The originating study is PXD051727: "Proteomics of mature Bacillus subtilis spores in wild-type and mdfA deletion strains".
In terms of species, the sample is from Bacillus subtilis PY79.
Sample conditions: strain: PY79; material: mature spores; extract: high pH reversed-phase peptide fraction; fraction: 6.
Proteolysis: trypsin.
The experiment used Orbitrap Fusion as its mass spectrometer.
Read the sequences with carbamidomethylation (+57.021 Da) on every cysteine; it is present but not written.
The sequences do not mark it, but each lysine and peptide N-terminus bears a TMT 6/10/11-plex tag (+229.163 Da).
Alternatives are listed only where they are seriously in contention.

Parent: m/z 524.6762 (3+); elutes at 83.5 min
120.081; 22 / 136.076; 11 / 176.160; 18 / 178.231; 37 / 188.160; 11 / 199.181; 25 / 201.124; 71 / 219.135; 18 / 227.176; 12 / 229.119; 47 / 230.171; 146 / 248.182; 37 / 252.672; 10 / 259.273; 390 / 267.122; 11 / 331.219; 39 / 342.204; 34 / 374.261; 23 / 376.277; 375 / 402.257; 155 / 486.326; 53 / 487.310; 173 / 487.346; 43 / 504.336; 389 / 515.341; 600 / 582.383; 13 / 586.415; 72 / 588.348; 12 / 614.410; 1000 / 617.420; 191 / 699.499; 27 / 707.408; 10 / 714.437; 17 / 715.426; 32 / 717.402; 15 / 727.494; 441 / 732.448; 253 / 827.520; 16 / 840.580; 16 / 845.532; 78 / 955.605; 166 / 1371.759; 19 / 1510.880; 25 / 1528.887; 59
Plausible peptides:
1) TALVIIDLQK: 99%
Calculated monoisotopic mass: 1571.0064 Da
Error: +0.3 ppm
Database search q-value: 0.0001
Source protein: Uncharacterized isochorismatase family protein YwoC (ywoC, P94573)
Measured neutral mass: 1571.007 Da
Stretches of unproven order: none
Annotated peaks:
120.081; 22 [?] / 136.076; 11 [?] / 176.160; 18 [?] / 178.231; 37 [?] / 188.160; 11 [?] / 199.181; 25 [int II-CO] / 201.124; 71 [int ID-CO] / 219.135; 18 [?] / 227.176; 12 [int II] / 229.119; 47 [int ID] / 230.171; 146 [intact tag] / 248.182; 37 [?] / 252.672; 10 [y2^2] / 259.273; 390 [?] / 267.122; 11 [?] / 331.219; 39 [b1] / 342.204; 34 [int IID] / 374.261; 23 [a2] / 376.277; 375 [y1] / 402.257; 155 [b2] / 486.326; 53 [y2-H2O] / 487.310; 173 [y2-NH3] / 487.346; 43 [a3] / 504.336; 389 [y2] / 515.341; 600 [b3] / 582.383; 13 [?] / 586.415; 72 [a4] / 588.348; 12 [?] / 614.410; 1000 [b4] / 617.420; 191 [y3] / 699.499; 27 [a5] / 707.408; 10 [?] / 714.437; 17 [y4-H2O] / 715.426; 32 [y4-NH3] / 717.402; 15 [?] / 727.494; 441 [b5] / 732.448; 253 [y4] / 827.520; 16 [y5-H2O] / 840.580; 16 [b6] / 845.532; 78 [y5] / 955.605; 166 [b7] / 1371.759; 19 [?] / 1510.880; 25 [?] / 1528.887; 59 [?]